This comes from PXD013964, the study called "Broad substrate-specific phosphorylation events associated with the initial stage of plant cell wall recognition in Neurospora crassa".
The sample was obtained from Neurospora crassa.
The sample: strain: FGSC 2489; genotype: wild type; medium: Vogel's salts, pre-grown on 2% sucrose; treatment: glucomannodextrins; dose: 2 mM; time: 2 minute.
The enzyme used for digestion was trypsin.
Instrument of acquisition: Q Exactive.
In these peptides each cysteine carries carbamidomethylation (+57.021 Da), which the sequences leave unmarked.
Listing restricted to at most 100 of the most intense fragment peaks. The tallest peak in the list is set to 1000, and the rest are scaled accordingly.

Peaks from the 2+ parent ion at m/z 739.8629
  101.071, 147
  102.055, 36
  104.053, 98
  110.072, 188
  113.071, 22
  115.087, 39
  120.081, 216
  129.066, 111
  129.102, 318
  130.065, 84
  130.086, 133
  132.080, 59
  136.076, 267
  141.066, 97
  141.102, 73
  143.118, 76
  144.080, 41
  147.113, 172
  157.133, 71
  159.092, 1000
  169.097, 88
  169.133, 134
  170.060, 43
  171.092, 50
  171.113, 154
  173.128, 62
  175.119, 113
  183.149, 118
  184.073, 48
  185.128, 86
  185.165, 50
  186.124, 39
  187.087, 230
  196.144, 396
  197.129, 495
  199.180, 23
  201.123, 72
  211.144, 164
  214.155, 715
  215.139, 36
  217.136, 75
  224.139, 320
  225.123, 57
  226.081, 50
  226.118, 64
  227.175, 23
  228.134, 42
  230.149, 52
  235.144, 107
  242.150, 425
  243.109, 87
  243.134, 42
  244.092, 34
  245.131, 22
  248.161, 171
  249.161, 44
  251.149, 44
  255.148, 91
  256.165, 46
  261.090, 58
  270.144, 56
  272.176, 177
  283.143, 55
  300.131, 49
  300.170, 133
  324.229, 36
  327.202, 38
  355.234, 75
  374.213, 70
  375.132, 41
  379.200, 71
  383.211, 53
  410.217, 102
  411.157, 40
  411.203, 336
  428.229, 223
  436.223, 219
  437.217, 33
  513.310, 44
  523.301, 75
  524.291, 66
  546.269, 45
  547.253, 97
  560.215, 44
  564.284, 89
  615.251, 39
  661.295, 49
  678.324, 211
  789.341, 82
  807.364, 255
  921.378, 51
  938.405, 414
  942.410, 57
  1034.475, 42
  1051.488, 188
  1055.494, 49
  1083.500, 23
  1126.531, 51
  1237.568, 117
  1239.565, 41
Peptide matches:
1. QLWLMENQGMTK, probability 0.99
PTMs: none; Monoisotopic mass: 1477.7058 Da; Precursor mass error: +3.7 ppm; Intensity explained: 58%; Cleavages seen: 10 of 11; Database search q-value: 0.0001; From protein: Small ribosomal subunit protein mS23 (rsm25, Q873E4); Species: Neurospora crassa; Precursor neutral mass: 1477.711 Da; Stretches of unproven order: Q1-L2
Fragment assignments:
101.07: a1
102.06: imm(E)
104.05: imm(M)
129.10: y1-H2O
130.09: y1-NH3
147.11: y1
159.09: imm(W)
214.16: a2
217.14: int. LM-CO
224.14: b2-H2O
225.12: b2-NH3
226.08: int. EN-H2O
230.15: y2-H2O
242.15: b2
243.11: int. NQ
244.09: int. EN
245.13: int. LM
248.16: y2
261.09: int. ME
272.18: int. LW-CO
300.13: int. NQG
300.17: int. LW
375.13: int. MEN
379.20: y3
410.22: b3-H2O
411.20: b3-NH3
428.23: b3
436.22: y4
523.30: b4-H2O
524.29: b4-NH3
546.27: y5-H2O
547.25: y5-NH3
564.28: y5
661.30: y6-NH3
678.32: y6
807.36: y7
921.38: y8-NH3
938.41: y8
1034.48: y9-NH3
1051.49: y9
1083.50: b9-NH3
1237.57: y10